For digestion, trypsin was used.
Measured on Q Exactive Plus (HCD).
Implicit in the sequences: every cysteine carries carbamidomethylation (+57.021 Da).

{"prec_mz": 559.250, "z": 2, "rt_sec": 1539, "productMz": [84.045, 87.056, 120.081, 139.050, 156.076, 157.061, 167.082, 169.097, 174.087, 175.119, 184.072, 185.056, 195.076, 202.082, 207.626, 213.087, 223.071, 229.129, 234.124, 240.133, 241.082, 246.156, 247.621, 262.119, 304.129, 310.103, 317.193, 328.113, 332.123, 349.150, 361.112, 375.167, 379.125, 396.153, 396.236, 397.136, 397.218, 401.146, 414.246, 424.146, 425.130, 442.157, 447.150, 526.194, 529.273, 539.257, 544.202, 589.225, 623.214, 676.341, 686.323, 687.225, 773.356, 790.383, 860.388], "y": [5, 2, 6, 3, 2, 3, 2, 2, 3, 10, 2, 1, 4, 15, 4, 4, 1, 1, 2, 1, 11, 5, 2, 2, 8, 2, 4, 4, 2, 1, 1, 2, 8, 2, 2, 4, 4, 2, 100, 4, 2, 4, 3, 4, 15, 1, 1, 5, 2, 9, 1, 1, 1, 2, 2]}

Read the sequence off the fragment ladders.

The neutral mass of the precursor (m/z 559.250, 2+) is 1116.485 Da.

y ladder as read from the C-terminus, with water plus a proton (19.018) as the base:
y1 175.119: +156.101 = R
y2 246.156: +71.037 = A
y3 317.193: +71.037 = A
y4 414.246: +97.053 = P
y5 529.273: +115.027 = D
y6 676.341: +147.068 = F
y7 790.383: +114.042 = N
From: last y ion; to: whole peptide (MH+); difference: 327.11 = a gap of unknown composition

b ions in order from the N-terminus, measured from a proton (1.007):
b ion 241.082: +240.075 = a gap of unknown composition
b ion 328.113: +87.031 = S
b ion 442.157: +114.044 = N
b ion 589.225: +147.068 = F

These steps get as far as [gap 240.075]SNFDPAAR, leaving the gaps open.

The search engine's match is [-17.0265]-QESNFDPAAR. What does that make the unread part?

240.075 = [-17.0265]-QE (calculated 240.075)
Total: 1116.484 Da calculated, 1116.485 Da from the precursor.

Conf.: near certain
Fragment matches:
175.119: y1
246.156: y2
317.193: y3
414.246: y4
529.273: y5
676.341: y6
790.383: y7
241.082: b2
328.113: b3
442.157: b4
589.225: b5
229.129: y2-NH3
396.236: y4-H2O
397.218: y4-NH3
773.356: y7-NH3
860.388: y8-NH3
223.071: b2-H2O
310.103: b3-H2O
424.146: b4-H2O
425.130: b4-NH3
687.225: b6-NH3
84.045: a1
213.087: a2
169.097: internal PA
174.087: internal SN-CO
184.072: internal SN-H2O
202.082: internal SN
234.124: internal NF-CO
240.133: internal PAA
262.119: internal NF
349.150: internal SNF
87.056: immonium N
120.081: immonium F